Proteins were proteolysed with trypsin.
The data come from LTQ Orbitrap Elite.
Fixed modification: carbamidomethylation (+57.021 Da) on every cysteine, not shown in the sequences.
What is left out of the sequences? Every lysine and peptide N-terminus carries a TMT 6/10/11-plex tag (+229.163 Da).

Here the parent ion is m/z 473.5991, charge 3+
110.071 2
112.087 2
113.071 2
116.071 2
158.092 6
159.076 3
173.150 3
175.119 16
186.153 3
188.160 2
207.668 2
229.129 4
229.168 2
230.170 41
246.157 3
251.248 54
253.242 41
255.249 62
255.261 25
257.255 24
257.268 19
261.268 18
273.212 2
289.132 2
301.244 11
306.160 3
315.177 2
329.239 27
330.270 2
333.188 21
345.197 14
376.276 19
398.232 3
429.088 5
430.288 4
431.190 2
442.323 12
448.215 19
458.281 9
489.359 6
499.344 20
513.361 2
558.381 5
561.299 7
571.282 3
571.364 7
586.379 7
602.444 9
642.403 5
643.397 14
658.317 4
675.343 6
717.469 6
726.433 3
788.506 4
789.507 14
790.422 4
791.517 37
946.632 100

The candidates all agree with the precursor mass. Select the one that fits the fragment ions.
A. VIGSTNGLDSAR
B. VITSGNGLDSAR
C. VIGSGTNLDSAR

C

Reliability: 99%
Marked peaks:
* 175.119 = y1
* 246.157 = y2
* 333.188 = y3
* 448.215 = y4
* 561.299 = y5
* 675.343 = y6
* 329.239 = b1
* 442.323 = b2
* 499.344 = b3
* 586.379 = b4
* 643.397 = b5
* 158.092 = y1-NH3
* 229.129 = y2-NH3
* 315.177 = y3-H2O
* 431.190 = y4-NH3
* 658.317 = y6-NH3
* 726.433 = b6-H2O
* 301.244 = a1
* 558.381 = a4
* 112.087 = immonium R-NH3
* 230.170 = cleaved tag